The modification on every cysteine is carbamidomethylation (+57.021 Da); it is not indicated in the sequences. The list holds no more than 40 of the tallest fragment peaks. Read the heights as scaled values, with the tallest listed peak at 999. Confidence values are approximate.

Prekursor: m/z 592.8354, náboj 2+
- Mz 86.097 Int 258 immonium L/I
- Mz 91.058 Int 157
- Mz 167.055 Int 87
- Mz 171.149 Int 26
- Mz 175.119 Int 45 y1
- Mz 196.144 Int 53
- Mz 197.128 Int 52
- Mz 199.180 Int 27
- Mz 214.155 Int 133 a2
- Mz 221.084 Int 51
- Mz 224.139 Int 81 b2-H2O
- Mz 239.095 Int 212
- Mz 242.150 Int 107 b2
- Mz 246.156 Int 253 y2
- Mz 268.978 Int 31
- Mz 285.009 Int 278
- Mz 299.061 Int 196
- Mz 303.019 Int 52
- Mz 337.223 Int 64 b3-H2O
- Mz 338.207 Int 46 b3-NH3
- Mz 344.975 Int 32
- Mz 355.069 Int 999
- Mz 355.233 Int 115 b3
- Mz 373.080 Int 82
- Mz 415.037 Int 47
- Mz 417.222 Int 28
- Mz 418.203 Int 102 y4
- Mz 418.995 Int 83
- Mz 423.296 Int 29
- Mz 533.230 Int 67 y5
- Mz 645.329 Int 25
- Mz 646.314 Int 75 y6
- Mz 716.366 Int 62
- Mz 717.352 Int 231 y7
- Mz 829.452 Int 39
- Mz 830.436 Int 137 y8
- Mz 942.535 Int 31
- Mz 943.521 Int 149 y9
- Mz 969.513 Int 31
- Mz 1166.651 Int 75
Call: QLLIAIDGN[Deamidated]AR (0.98)
Molecular formula: C51H89N15O17
Theoretical neutral mass: 1183.6561 Da
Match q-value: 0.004
Source protein: Putative subtilase family protein (NCAV_0189, A0A2K5AP55)
Organism: Candidatus Nitrosocaldus
Neutral mass: 1183.656 Da
Order taken from the database: Q1-L2, G8-N9

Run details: Sample species: Candidatus Nitrosocaldus cavascurensis. Sample details: material: cell membrane fraction; medium: freshwater medium with 1 mM ammonium chloride and 1 mM pyruvate; setting: bioreactor batch culture at 68 °C, pH 7.0; extract: n-dodecyl-beta-D-maltoside solubilized membrane proteins, blue-native PAGE gel bands. enzyme=trypsin. The measurements were made on Q Exactive HF. Processing: isotope clusters collapsed and converted to charge 1; other peaks left as measured.